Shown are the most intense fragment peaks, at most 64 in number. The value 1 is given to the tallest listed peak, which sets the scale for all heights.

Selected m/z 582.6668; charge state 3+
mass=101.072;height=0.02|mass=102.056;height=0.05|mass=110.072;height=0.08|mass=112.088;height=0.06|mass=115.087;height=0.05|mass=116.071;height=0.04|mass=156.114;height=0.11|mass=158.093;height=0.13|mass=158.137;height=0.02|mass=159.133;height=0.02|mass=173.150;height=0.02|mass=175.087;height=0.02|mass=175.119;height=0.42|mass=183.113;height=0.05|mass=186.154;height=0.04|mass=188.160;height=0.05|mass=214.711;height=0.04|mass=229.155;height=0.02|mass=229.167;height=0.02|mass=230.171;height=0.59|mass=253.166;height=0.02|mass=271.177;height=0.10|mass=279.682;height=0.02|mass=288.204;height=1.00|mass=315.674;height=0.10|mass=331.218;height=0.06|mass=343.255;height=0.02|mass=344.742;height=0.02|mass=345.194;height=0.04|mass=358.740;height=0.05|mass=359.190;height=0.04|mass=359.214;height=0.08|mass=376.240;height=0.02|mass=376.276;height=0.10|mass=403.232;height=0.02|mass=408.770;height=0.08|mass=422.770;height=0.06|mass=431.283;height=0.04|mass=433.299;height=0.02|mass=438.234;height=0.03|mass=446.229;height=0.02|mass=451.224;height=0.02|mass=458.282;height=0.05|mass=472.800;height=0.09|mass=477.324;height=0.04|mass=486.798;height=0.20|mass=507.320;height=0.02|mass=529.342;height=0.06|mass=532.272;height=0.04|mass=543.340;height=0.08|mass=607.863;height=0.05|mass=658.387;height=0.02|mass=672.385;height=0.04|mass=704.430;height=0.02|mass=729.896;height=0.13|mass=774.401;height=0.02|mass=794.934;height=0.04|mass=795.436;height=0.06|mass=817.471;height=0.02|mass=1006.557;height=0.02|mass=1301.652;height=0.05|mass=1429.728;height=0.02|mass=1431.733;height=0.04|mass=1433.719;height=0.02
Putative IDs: {"[TMT6plex]-EK[TMT6plex]QQLEEDLR": 0.99}
Elemental formula: C69[13C]8H130N18[15N]2O25
Calculated monoisotopic mass: 1744.9725 Da
Matched intensity: 64%
Bond coverage: 9 of 9
Interpreted peaks: imm(Q) (101.072) | imm(E) (102.056) | imm(R-NH3) (112.088) | y1-NH3 (158.093) | y1 (175.119) | tag ion (230.171) | y2-NH3 (271.177) | y2 (288.204) | a1 (331.218) | b2++ (358.740) | b1 (359.214) | y3 (403.232) | b3++ (422.770) | b4++ (486.798) | y4 (532.272) | b5++ (543.340) | b6++ (607.863) | b7++ (672.385) | b8++ (729.896) | y6 (774.401)

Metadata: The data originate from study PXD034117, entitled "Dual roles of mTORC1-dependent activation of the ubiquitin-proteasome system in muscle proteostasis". The sample originates from Mus musculus. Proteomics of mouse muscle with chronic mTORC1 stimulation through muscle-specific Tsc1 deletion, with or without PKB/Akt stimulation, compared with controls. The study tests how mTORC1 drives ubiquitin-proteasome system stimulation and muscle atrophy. Experimental condition: material: skeletal muscle. The protease here was trypsin. Acquired on Q Exactive HF.